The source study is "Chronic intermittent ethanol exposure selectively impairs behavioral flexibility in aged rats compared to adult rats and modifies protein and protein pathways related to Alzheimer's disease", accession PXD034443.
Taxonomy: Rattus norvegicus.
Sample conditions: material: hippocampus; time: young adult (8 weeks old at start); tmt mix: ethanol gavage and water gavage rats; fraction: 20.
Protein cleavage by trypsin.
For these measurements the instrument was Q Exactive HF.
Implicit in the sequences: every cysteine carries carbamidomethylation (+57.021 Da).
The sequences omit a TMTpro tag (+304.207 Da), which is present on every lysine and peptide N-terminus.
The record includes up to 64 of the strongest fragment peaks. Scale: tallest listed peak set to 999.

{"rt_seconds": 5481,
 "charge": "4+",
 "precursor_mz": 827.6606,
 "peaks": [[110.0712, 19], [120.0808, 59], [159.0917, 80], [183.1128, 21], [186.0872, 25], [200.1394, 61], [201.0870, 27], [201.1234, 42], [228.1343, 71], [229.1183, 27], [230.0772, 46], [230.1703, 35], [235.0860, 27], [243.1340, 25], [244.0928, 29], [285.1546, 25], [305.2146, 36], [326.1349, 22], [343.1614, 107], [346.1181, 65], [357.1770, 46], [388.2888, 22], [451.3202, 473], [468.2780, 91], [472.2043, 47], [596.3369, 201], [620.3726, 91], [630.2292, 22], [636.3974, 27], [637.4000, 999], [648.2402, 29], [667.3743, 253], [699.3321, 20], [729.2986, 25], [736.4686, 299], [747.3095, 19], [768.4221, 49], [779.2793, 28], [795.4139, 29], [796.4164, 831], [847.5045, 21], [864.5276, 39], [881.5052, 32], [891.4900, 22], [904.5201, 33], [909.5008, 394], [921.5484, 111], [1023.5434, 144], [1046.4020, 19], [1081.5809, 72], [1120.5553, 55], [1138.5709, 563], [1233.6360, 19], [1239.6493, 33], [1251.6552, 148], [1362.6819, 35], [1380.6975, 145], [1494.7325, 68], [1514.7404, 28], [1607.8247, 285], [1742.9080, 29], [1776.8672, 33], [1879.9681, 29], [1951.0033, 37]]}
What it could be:
1. YQAEINDLENLGEMGSGTCGQVWK (confidence 99%)
Chemical formula: C130[13C]14H225N33[15N]4O47S2; Explained intensity: 92%; Backbone bonds with an ion: 19 of 23; Organism: Rattus norvegicus; Observed mass: 3306.613 Da
Identified fragments:
mz,ion
451.32,y1 +K
637.40,y2 +W
736.47,y3 +V
864.53,y4 +Q
921.55,y5 +G
1081.58,y6 +C
1239.65,y8 +GT
1514.74,y11 +MGS
468.28,b1 +Y
596.34,b2 +Q
667.37,b3 +A
796.42,b4 +E
909.50,b5 +I
1023.54,b6 +N
1138.57,b7 +D
1251.66,b8 +L
1380.70,b9 +E
1494.73,b10 +N
1607.82,b11 +L
620.37,y2-NH3
847.50,y4-NH3
904.52,y5-NH3
891.49,b5-H2O
1120.56,b7-H2O
1233.64,b8-H2O
1362.68,b9-H2O
1776.87,b13-NH3
768.42,a4
881.51,a5
186.09,GQ internal
200.14,IN-CO internal
201.09,AE internal
201.12,DL-CO internal
228.13,IN internal
229.12,DL internal
230.08,ND internal
243.13,EI internal
244.09,EN internal
285.15,NLG internal
343.16,IND internal
346.12,CGQ internal
357.18,EIN internal
472.20,EIND internal
159.09,imm. W
305.21,whole tag